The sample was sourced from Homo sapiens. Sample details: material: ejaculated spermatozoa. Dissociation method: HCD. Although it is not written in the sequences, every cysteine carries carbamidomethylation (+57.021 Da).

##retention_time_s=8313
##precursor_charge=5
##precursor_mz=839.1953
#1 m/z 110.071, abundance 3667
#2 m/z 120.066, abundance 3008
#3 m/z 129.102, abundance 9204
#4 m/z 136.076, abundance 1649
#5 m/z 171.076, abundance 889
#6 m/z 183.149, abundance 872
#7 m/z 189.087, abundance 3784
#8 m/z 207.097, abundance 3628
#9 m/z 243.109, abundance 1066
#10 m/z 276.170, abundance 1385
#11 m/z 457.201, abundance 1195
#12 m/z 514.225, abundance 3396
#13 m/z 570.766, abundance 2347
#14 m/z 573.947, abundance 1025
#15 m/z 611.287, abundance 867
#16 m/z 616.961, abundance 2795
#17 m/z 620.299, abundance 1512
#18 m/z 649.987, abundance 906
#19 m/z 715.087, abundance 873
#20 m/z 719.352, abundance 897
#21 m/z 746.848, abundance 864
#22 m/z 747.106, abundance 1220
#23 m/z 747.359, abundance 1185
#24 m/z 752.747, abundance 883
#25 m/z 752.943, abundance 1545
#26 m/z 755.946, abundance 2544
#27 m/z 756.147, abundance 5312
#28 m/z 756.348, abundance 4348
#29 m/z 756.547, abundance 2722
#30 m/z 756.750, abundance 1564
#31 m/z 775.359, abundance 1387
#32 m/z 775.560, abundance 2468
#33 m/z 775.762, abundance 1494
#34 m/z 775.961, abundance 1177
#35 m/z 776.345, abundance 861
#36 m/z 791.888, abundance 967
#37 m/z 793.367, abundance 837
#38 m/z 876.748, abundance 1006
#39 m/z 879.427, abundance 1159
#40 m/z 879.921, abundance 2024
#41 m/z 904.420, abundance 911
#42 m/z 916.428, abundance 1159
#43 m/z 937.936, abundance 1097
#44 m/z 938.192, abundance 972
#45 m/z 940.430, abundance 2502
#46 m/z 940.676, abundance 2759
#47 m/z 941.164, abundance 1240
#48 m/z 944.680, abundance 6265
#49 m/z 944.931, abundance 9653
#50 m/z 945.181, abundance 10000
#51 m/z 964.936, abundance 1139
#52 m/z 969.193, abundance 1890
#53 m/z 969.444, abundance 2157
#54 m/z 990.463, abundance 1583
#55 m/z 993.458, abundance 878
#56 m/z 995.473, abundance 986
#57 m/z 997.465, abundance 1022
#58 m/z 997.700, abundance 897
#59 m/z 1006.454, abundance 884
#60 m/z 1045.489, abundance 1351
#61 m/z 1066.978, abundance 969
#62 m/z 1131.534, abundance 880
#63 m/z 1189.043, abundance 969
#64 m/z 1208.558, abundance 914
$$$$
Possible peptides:
* KQESSESHNIVITEHEVAQDDHLTQQYNEDRNPIST (prob. 90%)
Mods: none; Monoisotopic mass: 4190.9377 Da; Precursor mass error: +0.6 ppm; Explained intensity: 28%; Protein: Semenogelin-2 (SEMG2, Q02383); Location: 547-582; Protein's organism: Homo sapiens; Residues whose order the peaks leave open: K1-S7, I12-E14, A18-D20, H22-Q26, N28-I34
Peaks accounted for:
- y1, 120.066
- y2, 207.097
- y9, 1045.489
- y10, 1208.558
- b7, 776.345
- b8²⁺, 457.201
- b9²⁺, 514.225
- b10²⁺, 570.766
- b11²⁺, 620.299
- b14²⁺, 791.888
- b15³⁺, 573.947
- b16³⁺, 616.961
- b17³⁺, 649.987
- b20²⁺, 1131.534
- b21²⁺, 1189.043
- b26³⁺, 995.473
- y2-H2O, 189.087
- b16-NH3²⁺, 916.428
- immonium H, 110.071
- immonium Y, 136.076